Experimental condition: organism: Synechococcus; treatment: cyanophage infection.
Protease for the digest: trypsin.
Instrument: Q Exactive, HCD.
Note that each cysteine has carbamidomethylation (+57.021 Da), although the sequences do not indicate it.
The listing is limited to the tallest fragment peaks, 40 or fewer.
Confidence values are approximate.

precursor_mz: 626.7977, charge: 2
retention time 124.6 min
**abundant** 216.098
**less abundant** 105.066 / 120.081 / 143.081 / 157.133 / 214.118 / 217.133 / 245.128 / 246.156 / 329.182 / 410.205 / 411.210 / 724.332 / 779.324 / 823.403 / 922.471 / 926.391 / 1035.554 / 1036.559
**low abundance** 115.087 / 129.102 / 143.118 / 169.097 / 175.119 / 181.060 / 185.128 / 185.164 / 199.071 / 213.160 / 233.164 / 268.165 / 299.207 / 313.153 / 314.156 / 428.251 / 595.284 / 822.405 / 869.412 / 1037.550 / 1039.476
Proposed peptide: AAAIFGDDDMVK 90%
Chemical formula: C54H85N13O19S; Precursor mass error: +0.2 ppm; Share of listed intensity explained: 19%; Cleavages seen: 4 of 11; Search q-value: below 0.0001
Peak identities: {"y8+": 926.39, "b3+": 214.12, "Imm-F": 120.08, "b2+": 143.08, "y7+": 779.32, "y1-H2O+": 129.10, "a2+": 115.09, "y9+": 1039.48}